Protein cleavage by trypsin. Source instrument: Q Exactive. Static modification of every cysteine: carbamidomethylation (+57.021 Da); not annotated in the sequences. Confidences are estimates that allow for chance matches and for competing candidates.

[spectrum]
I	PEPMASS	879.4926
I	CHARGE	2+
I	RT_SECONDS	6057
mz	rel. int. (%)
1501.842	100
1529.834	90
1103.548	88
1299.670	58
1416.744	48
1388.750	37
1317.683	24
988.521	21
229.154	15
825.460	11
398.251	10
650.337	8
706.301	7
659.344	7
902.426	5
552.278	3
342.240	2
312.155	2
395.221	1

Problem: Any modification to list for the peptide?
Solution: Modifications to report: none.

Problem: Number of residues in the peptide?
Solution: Number of residues: 15.

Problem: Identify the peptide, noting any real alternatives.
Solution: RLQPQTTYDITVLPI (very strong)

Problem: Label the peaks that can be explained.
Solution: {"a13": 1501.842, "b13": 1529.834, "b9": 1103.548, "b11-H2O": 1299.670, "b12": 1416.744, "a12": 1388.750, "b11": 1317.683, "b8": 988.521, "y2": 229.154, "b7": 825.460, "b3": 398.251, "b11-H2O++": 650.337, "int(PQTTYD)": 706.301, "b11++": 659.344, "b9++": 552.278, "y3": 342.240}

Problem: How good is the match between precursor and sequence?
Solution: Error in ppm: -1.0 (calculated m/z 879.4934).